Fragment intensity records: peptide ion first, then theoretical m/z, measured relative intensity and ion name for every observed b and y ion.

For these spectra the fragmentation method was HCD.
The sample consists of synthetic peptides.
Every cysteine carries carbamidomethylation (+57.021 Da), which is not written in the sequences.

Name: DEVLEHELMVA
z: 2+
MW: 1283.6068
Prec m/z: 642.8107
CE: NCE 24
189.123 [44] (y2)
245.077 [16] (b2)
320.164 [6] (y3)
344.145 [7] (b3)
457.229 [1] (b4)
483.232 [12] (b8^2+)
548.753 [24] (b9^2+)
598.287 [8] (b10^2+)
723.331 [2] (b6)
828.392 [2] (y7)
852.373 [9] (b7)
941.476 [5] (y8)
965.457 [48] (b8)
1040.544 [3] (y9)
1096.498 [100] (b9)
1195.566 [3] (b10)

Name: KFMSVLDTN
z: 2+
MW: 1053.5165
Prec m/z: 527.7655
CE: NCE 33
133.061 [100] (y1)
234.108 [45] (y2)
276.171 [5] (b2)
349.135 [7] (y3)
407.211 [14] (b3)
461.739 [2] (b8^2+)
462.219 [4] (y4)
494.243 [4] (b4)
561.288 [1] (y5)
593.312 [27] (b5)
706.396 [16] (b6)
821.423 [22] (b7)
922.470 [6] (b8)

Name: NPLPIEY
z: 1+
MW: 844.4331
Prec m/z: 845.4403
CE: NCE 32
182.081 [3] (y1)
212.103 [49] (b2)
311.124 [22] (y2)
325.187 [100] (b3)
422.240 [12] (b4)
424.208 [9] (y3)
521.261 [100] (y4)
535.324 [6] (b5)
634.345 [9] (y5)
664.366 [3] (b6)
731.397 [5] (y6)

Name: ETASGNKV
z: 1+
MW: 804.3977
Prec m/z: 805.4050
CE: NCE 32
231.098 [15] (b2)
246.181 [100] (y2)
302.135 [16] (b3)
360.224 [47] (y3)
389.167 [15] (b4)
417.246 [68] (y4)
446.188 [11] (b5)
504.278 [99] (y5)
560.231 [25] (b6)
575.315 [67] (y6)
676.362 [39] (y7)
688.326 [45] (b7)

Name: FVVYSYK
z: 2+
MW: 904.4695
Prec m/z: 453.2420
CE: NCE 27
147.113 [7] (y1)
247.144 [32] (b2)
310.176 [15] (y2)
330.174 [1] (y5^2+)
346.213 [2] (b3)
397.208 [22] (y3)
560.271 [27] (y4)
659.340 [100] (y5)
758.408 [17] (y6)

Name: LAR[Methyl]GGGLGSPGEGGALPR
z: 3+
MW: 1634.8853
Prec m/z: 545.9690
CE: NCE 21
272.172 [4] (y2)
385.256 [3] (y3)
392.227 [9] (b9^2+)
427.230 [100] (y9^2+)
440.754 [3] (b10^2+)
456.293 [2] (y4)
469.264 [5] (b11^2+)
470.746 [6] (y10^2+)
513.314 [7] (y5)
533.786 [15] (b12^2+)
562.296 [5] (b13^2+)
570.336 [25] (y6)
590.807 [3] (b14^2+)
626.326 [3] (b15^2+)
639.394 [4] (b7)
682.868 [2] (b16^2+)
696.415 [6] (b8)
699.378 [4] (y7)
756.400 [9] (y8)
783.447 [51] (b9)
853.453 [15] (y9)
937.521 [1] (b11)

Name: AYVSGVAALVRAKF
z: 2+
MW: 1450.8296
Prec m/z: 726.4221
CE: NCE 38
166.086 [6] (y1)
235.108 [100] (b2)
294.181 [4] (y2)
334.176 [13] (b3)
365.218 [2] (y3)
421.208 [4] (b4)
438.277 [3] (y8^2+)
478.230 [9] (b5)
521.319 [9] (y4)
559.838 [3] (y11^2+)
577.298 [2] (b6)
609.372 [1] (y12^2+)
620.388 [12] (y5)
648.335 [1] (b7)
733.472 [17] (y6)
804.509 [32] (y7)
875.546 [65] (y8)
974.615 [13] (y9)
1031.636 [30] (y10)
1118.668 [64] (y11)
1217.736 [15] (y12)

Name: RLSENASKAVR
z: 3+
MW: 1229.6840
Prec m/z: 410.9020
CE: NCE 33
175.119 [32] (y1)
237.163 [6] (y4^2+)
270.192 [11] (b2)
274.187 [15] (y2)
280.679 [11] (y5^2+)
300.659 [3] (b5^2+)
316.198 [6] (y6^2+)
336.177 [3] (b6^2+)
345.224 [100] (y3)
357.224 [19] (b3)
373.219 [4] (y7^2+)
473.319 [51] (y4)
479.259 [3] (b9^2+)
481.257 [2] (y9^2+)
486.267 [62] (b4)
528.793 [2] (b10^2+)
537.799 [2] (y10^2+)
560.352 [61] (y5)
600.310 [75] (b5)
631.389 [14] (y6)
671.347 [18] (b6)
745.432 [3] (y7)
758.379 [11] (b7)
961.506 [2] (y9)

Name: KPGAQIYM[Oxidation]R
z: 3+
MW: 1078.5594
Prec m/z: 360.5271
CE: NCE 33
175.119 [76] (y1)
226.155 [37] (b2)
243.112 [11] (y3^2+)
283.176 [24] (b3)
322.154 [63] (y2)
354.214 [58] (b4)
482.272 [100] (b5)
485.218 [100] (y3)
595.356 [11] (b6)
598.302 [13] (y4)

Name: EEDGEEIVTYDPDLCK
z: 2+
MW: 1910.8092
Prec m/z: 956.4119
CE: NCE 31
147.113 [2] (y1)
259.092 [10] (b2)
307.143 [16] (y2)
374.119 [4] (b3)
420.228 [13] (y3)
431.141 [18] (b4)
535.254 [2] (y4)
560.183 [11] (b5)
632.307 [100] (y5)
689.226 [16] (b6)
747.334 [25] (y6)
802.310 [13] (b7)
901.379 [5] (b8)
910.398 [23] (y7)
1011.445 [73] (y8)
1110.514 [73] (y9)
1223.598 [25] (y10)
1352.640 [15] (y11)
1481.683 [3] (y12)
1538.704 [3] (y13)

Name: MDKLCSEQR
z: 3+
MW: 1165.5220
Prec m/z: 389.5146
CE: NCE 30
175.119 [18] (y1)
303.178 [24] (y2)
432.220 [19] (y3)
460.735 [25] (y7^2+)
518.248 [40] (y8^2+)
519.252 [55] (y4)
679.283 [100] (y5)
792.367 [83] (y6)

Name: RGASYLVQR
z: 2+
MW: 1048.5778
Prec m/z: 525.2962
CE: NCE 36
175.119 [100] (y1)
214.130 [1] (b2)
285.167 [3] (b3)
303.178 [12] (y2)
324.677 [5] (b6^2+)
372.199 [7] (b4)
374.211 [2] (b7^2+)
402.246 [9] (y3)
515.330 [12] (y4)
535.262 [50] (b5)
648.346 [92] (b6)
678.393 [11] (y5)
747.415 [68] (b7)
765.425 [20] (y6)
836.462 [20] (y7)
875.473 [43] (b8)
893.484 [88] (y8)

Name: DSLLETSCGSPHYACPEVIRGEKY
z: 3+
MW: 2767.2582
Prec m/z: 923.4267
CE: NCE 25
203.066 [9] (b2)
316.150 [45] (b3)
429.234 [24] (b4)
545.798 [9] (y9^2+)
558.277 [15] (b5)
625.814 [9] (y10^2+)
659.325 [6] (b6)
661.332 [6] (y11^2+)
742.864 [6] (y12^2+)
811.393 [6] (y13^2+)
859.920 [27] (y14^2+)
903.436 [9] (y15^2+)
931.946 [21] (y16^2+)
1011.962 [27] (y17^2+)
1055.478 [52] (y18^2+)
1090.589 [9] (y9)
1106.001 [88] (y19^2+)
1170.523 [100] (y20^2+)
1227.065 [36] (y21^2+)